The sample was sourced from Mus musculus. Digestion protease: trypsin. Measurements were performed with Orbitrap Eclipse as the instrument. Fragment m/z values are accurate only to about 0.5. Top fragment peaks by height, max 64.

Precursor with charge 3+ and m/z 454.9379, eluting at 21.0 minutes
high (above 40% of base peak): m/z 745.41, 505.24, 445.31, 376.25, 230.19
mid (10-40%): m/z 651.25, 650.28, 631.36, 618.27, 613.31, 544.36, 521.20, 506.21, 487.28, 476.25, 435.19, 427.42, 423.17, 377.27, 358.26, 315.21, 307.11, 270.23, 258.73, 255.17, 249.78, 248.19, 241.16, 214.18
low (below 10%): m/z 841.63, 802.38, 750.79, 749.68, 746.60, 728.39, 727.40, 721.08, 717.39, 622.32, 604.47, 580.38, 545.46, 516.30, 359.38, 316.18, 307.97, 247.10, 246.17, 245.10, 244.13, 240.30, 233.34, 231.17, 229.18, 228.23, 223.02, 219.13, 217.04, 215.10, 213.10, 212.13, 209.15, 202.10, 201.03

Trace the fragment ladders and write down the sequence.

Precursor: m/z 454.9379; charge: 3+; neutral mass: 1361.792 Da.

y ions: C-terminus first, starting mass water plus a proton (19.018):
y1 376.25: +357.23 = K(+229.16)
y2 505.24: +128.99 = E
y3 618.27: +113.03 = L/I
Step from the final y ion to the whole peptide (MH+): 744.53 = a gap, left open

b-ion series, N-terminus onward, starting at 1.007 (a proton):
b1 358.26: +357.25 = Q with the terminal +229.16
b2 445.31: +87.05 = S
b3 544.36: +99.05 = V
b4 631.36: +87.00 = S
b5 745.41: +114.05 = N
Step from the last b ion to MH+ less water: 599.38 = a gap, left open

Assigned peptide (tmt)-QSVSNLEK(tmt), theoretical mass 1361.792 Da. Caveat: nothing in these steps tells L from I.

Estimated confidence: 99%
Peak identities:
mz,ion
376.25,y1
505.24,y2
618.27,y3
358.26,b1
445.31,b2
544.36,b3
631.36,b4
745.41,b5
487.28,y2-H2O
613.31,b4-H2O
727.40,b5-H2O
516.30,a3
359.38,b1 M+1
377.27,y1 M+1
506.21,y2 M+1
545.46,b3 M+1
746.60,b5 M+1